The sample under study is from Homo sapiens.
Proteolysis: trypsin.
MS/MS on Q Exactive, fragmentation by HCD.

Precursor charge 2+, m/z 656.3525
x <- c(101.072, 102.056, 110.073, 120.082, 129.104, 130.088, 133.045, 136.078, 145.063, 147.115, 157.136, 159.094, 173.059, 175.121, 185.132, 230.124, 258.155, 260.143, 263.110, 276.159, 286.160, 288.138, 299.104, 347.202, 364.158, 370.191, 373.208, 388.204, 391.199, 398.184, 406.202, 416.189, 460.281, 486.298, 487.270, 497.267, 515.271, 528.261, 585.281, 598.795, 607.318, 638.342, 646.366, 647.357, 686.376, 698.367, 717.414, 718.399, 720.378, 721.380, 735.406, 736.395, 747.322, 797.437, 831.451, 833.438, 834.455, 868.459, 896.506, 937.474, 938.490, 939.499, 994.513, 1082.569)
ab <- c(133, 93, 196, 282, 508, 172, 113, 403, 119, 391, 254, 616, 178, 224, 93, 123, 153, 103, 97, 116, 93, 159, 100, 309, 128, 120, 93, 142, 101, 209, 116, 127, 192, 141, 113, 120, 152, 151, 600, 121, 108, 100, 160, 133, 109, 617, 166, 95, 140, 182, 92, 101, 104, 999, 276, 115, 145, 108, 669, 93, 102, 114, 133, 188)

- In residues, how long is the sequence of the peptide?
  12 residues in total.

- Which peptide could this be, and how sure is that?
  GATWVVLGHSER (almost certain, 99%)

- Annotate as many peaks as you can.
  175.121 -> y1+, 391.199 -> y3+, 528.261 -> y4+, 585.281 -> y5+, 698.367 -> y6+, 797.437 -> y7+, 896.506 -> y8+, 515.271 -> b5+, 398.184 -> b4-H2O+, 101.072 -> a2+, 487.270 -> a5+, 102.056 -> immonium E, 110.073 -> immonium H, 159.094 -> immonium W